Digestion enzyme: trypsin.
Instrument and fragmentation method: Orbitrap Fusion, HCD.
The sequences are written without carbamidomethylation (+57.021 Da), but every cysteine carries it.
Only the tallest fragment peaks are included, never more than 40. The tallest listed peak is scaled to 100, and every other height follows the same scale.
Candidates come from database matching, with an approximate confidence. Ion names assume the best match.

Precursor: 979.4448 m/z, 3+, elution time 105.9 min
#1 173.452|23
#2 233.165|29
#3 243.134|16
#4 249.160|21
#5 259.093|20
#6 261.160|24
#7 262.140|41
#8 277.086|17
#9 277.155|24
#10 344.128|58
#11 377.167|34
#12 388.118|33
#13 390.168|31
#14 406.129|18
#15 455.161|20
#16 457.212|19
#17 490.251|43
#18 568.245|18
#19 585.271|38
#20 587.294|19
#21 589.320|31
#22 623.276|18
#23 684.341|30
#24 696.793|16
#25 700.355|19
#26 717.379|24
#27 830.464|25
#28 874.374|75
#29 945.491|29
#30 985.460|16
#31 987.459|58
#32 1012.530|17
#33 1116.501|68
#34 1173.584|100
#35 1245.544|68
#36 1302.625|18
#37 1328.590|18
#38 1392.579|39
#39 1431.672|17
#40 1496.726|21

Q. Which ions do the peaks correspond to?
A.
mz,ion
243.134,int(IE)
259.093,int(EE)
262.140,y(2)
277.086,int(EM(ox))
344.128,int(PMD)
377.167,y(3)
388.118,int(EEM(ox)-H2O)
390.168,int(EM(ox)I)
406.129,int(EEM(ox))
457.212,int(PMDI)
490.251,y(4)
585.271,int(PMDIQ)
587.294,y(10)^2+
589.320,y(5)
623.276,b(10)^2+
684.341,int(PMDIQV)
696.793,b(11)^2+
700.355,y(6)-NH3
717.379,y(6)
830.464,y(7)
874.374,b(7)
945.491,y(8)
987.459,b(8)
1116.501,b(9)
1173.584,y(10)
1245.544,b(10)
1302.625,y(11)
1328.590,b(11)-CH4SO
1392.579,b(11)
1431.672,y(12)

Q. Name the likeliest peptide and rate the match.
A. MENLRDDIEEM(ox)IEEPMDIQVIDDK, near certain, 99%

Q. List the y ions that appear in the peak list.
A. y2, y3, y4, y5, y6, y7, y8, y10, y11 and y12.